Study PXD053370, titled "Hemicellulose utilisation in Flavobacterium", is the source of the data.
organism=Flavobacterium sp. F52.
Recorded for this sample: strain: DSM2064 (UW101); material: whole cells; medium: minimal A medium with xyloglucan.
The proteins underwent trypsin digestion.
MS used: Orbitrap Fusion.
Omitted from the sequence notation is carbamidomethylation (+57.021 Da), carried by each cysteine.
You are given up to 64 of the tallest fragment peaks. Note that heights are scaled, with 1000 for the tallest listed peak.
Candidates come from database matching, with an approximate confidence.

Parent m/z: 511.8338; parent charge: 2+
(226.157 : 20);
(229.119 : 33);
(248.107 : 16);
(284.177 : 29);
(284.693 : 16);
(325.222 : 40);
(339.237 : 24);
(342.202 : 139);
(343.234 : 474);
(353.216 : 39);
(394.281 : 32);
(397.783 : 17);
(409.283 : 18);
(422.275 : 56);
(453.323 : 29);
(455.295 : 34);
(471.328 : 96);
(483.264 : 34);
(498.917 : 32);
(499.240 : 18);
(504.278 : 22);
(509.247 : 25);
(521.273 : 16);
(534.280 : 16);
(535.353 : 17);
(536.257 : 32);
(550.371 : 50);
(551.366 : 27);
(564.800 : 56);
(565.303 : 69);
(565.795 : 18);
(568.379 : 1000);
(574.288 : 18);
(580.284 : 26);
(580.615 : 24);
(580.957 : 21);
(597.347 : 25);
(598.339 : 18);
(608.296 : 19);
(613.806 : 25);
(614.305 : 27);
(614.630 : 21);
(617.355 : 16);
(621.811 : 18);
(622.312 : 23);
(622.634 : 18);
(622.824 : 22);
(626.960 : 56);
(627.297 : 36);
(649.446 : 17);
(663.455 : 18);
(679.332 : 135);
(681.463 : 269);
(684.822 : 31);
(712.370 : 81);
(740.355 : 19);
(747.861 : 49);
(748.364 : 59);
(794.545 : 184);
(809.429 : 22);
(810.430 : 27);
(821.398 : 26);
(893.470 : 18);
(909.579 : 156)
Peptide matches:
* LDIIPKPVK	0.99
Calculated monoisotopic mass: 1021.6536 Da | Intensity explained: 63% | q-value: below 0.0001 | Measured neutral mass: 1021.653 Da | Order taken from the database: P7-K9
Interpreted peaks:
229.12: b(2)
284.69: y(5)(2+)
325.22: y(3)-H2O
339.24: internal-IPK
342.20: b(3)
343.23: y(3)
397.78: y(7)(2+)
422.28: internal-PKPV
455.30: b(4)
471.33: y(4)
551.37: y(5)-NH3
568.38: y(5)
681.46: y(6)
794.55: y(7)
909.58: y(8)